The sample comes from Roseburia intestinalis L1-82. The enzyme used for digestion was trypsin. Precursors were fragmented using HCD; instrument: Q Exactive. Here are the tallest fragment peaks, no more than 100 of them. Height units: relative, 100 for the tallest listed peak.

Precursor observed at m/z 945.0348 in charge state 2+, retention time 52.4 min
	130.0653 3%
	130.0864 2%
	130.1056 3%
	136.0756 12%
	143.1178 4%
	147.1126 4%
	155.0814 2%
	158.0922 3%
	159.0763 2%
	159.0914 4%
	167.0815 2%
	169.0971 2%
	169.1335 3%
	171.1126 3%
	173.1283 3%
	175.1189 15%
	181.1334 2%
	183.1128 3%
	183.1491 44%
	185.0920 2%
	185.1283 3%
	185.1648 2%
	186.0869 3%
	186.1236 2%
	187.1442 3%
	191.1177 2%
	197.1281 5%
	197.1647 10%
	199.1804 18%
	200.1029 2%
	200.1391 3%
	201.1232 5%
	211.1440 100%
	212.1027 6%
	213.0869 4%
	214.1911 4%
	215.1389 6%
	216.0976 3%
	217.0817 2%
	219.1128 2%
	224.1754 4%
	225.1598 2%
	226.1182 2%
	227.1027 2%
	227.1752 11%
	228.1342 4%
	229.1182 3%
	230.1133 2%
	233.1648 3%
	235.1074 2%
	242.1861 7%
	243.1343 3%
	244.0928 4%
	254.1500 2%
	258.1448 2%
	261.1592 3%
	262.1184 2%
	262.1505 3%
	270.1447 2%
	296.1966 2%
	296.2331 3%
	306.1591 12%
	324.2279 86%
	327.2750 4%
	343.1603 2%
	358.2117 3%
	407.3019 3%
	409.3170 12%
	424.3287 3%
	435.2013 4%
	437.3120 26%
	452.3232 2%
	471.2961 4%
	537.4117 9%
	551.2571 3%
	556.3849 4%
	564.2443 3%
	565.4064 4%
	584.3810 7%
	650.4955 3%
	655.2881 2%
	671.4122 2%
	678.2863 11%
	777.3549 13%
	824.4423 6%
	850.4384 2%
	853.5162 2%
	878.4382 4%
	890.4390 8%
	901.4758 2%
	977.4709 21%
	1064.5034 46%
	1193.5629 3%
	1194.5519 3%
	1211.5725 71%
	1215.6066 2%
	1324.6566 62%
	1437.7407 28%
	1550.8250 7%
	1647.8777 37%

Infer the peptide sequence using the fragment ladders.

Precursor m/z 945.0348, charge 2+, neutral mass 1888.055 Da.

y series, C-terminal end first, starting from the mass of water plus a proton (19.018):
y1 175.1189: +156.1011 = R
y2 306.1591: +131.0402 = M
y3 435.2013: +129.0422 = E
y4 564.2443: +129.0430 = E
y5 678.2863: +114.0420 = N
y6 777.3549: +99.0686 = V
y7 890.4390: +113.0841 = L/I
y8 977.4709: +87.0319 = S
y9 1064.5034: +87.0325 = S
y10 1211.5725: +147.0691 = F
y11 1324.6566: +113.0841 = L/I
y12 1437.7407: +113.0841 = L/I
y13 1550.8250: +113.0843 = L/I
y14 1647.8777: +97.0527 = P
Last y -> MH+ (whole peptide): 241.18 = possibly K + L/I (order not shown)

In the b series, reading runs from the N-terminus and begins at a proton (1.007):
b2 242.1861: +241.1788 = possibly K + L/I (order not shown)
b4 452.3232: +210.1371 = possibly L/I + P (order not shown)
b5 565.4064: +113.0832 = L/I

Result: [241.1788]PLLLFSSLVNEEMR, incomplete where a mass is shown. Each L may be isoleucine.

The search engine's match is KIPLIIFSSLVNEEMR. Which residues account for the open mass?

- KI: calculated 241.179, observed 241.1788
The peptide's calculated mass is 1888.049 Da.

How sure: 99%
Marked peaks: y1-NH3 158.0922; int. SL-CO 173.1283; y1 175.1189; int. SL-H2O 183.1128; int. IP-CO 183.1491; int. LI-CO 199.1804; int. SL 201.1232; int. IP 211.1440; a2 214.1911; int. NE-CO 216.0976; b2-H2O 224.1754; b2-NH3 225.1598; int. LI 227.1752; int. IF-CO 233.1648; int. FS 235.1074; b2 242.1861; int. NE 244.0928; int. IF 261.1592; y2 306.1591; int. IPL 324.2279; int. VNE 343.1603; a4 424.3287; y3 435.2013; int. IPLI 437.3120; b4 452.3232; a5 537.4117; y4 564.2443; b5 565.4064; int. PLIIF 584.3810; int. PLIIFS 671.4122; y5 678.2863; y6 777.3549; y14++ 824.4423; y7 890.4390; y8 977.4709; y9 1064.5034; y10-H2O 1193.5629; y10-NH3 1194.5519; y10 1211.5725; y11 1324.6566; y12 1437.7407; y13 1550.8250; y14 1647.8777